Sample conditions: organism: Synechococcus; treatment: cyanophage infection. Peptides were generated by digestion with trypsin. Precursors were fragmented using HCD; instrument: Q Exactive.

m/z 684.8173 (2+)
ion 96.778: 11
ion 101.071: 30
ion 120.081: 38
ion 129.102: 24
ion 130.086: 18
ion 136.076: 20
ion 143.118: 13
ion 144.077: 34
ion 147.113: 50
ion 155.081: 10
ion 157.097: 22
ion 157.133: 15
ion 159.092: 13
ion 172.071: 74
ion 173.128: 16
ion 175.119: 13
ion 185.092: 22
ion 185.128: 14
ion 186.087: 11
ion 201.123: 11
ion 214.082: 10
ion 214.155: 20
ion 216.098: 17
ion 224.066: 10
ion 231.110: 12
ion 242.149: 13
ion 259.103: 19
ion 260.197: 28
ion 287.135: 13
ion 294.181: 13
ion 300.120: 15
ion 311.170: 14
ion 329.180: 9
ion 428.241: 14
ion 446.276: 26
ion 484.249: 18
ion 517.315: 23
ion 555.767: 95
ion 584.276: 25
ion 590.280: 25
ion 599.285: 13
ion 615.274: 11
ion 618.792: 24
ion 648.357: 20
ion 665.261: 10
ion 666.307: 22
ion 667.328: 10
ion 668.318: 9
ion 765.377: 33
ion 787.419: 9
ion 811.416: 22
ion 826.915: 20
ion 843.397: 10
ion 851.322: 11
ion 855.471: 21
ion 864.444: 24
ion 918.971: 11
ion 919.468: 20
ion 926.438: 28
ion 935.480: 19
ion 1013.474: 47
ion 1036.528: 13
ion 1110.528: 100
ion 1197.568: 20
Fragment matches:
m/z 129.10: y1-H2O
m/z 130.09: y1-NH3
m/z 136.08: immonium Y
m/z 144.08: a2
m/z 147.11: y1
m/z 157.10: int. SP-CO
m/z 159.09: immonium W
m/z 172.07: b2
m/z 185.09: int. SP
m/z 231.11: a3
m/z 259.10: b3
m/z 260.20: y2
m/z 300.12: int. PSD
m/z 446.28: y3
m/z 517.32: y4
m/z 555.77: y9^2+
m/z 590.28: y10-H2O^2+
m/z 599.29: y10^2+
m/z 618.79: y11-H2O^2+
m/z 648.36: y5
m/z 665.26: int. PSDYMA
m/z 811.42: y6
m/z 926.44: y7
m/z 1013.47: y8
m/z 1110.53: y9
m/z 1197.57: y10
Rank 1: [Carbamidomethyl]-GGSPSDYMAWLK
Confidence in the match: moderate, 70%